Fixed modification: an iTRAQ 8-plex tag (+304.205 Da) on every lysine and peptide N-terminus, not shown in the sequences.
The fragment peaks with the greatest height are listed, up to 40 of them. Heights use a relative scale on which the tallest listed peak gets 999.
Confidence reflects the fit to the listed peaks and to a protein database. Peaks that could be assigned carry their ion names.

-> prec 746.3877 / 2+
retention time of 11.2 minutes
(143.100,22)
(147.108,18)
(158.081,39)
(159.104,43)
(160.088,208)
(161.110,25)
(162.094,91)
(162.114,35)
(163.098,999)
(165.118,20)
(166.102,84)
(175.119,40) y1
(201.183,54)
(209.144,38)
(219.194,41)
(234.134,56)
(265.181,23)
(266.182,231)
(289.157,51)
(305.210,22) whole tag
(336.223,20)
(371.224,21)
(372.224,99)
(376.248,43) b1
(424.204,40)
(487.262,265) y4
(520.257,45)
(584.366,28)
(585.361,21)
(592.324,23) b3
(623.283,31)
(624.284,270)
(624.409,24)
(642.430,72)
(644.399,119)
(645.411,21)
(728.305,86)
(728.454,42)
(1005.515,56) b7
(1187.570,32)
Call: ATDQAVDPSQR
Match confidence: strong
Alternative assignments: none
Modified residues: only the fixed ones; Formula: C54[13C]7H102N19[15N]O23; Calculated mass: 1490.7632 Da; Error: -1.6 ppm; Cleavages seen: 4 of 10; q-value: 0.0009; Source protein: Protocadherin-16 (A0A3Q1EDN5); Measured neutral mass: 1490.761 Da; Order not shown by the fragments: T2-D3, Q4-D7, P8-Q10

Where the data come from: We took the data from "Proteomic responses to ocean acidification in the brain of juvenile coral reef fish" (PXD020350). Organism: Acanthochromis polyacanthus. Experimental condition: material: whole brain; time: juvenile, 5 weeks old; extract: protein, tryptic peptides, SCX fractionated; mixed channels: control and elevated CO2 (short-term, long-term, inter-generational) for sensitive and tolerant parental phenotypes. Enzymatic digestion was performed using trypsin. The measurements were made on Q Exactive HF.